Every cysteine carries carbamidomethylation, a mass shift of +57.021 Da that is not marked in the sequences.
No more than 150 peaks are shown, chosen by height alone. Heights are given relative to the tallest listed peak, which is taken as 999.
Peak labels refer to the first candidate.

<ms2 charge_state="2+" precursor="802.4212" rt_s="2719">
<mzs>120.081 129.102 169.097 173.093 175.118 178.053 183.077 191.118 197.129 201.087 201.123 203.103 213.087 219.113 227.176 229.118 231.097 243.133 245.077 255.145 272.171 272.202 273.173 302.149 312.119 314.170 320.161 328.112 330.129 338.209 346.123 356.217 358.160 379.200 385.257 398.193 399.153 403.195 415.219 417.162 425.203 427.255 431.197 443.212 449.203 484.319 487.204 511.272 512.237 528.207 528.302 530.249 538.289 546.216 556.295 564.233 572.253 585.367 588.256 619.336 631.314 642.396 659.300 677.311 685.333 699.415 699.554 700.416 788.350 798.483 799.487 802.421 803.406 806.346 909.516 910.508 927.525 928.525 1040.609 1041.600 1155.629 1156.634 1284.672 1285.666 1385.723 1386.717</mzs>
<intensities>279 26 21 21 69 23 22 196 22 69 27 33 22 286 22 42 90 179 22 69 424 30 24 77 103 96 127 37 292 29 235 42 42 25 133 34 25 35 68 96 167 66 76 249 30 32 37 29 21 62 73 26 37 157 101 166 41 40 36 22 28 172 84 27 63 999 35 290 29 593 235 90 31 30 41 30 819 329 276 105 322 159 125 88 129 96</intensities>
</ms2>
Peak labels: 175.118: y1, 272.171: y2, 385.257: y3, 484.319: y4, 585.367: y5, 642.396: y6, 699.415: y7, 798.483: y8, 927.525: y9, 1040.609: y10, 1155.629: y11, 1284.672: y12, 1385.723: y13, 219.113: b2, 320.161: b3, 449.203: b4, 564.233: b5, 677.311: b6, 806.346: b7, 255.145: y2-NH3, 909.516: y9-H2O, 910.508: y9-NH3, 302.149: b3-H2O, 431.197: b4-H2O, 546.216: b5-H2O, 659.300: b6-H2O, 788.350: b7-H2O, 191.118: a2, 802.421: p 2+, 173.093: internal-AT, 201.123: internal-TV, 203.103: internal-TE-CO, 213.087: internal-TE-H2O, 229.118: internal-DI, 231.097: internal-TE, 243.133: internal-IE, 245.077: internal-ED, 328.112: internal-TED-H2O, 346.123: internal-TED, 358.160: internal-EDI, 417.162: internal-ATED, 487.204: internal-EDIE, 120.081: immonium F, 273.173: y2 13C, 700.416: y7 13C, 799.487: y8 13C, 928.525: y9 13C, 1156.634: y11 13C, 1285.666: y12 13C, 1386.717: y13 13C
Leading candidate: FATEDIEVGGTVIPR
Est. probability: 0.99
Modifications: none; Molecular formula: C71H114N18O24; Calculated monoisotopic mass: 1602.8253 Da; Mass error: +1.6 ppm; Intensity explained: 79%; Protein's organism: Amycolatopsis mediterranei; Measured neutral mass: 1602.828 Da

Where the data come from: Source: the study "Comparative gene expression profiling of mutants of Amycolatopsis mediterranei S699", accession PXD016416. Sample: Amycolatopsis mediterranei S699. Conditions of this sample: material: cells. Digest: trypsin. The instrument in this experiment was Q Exactive.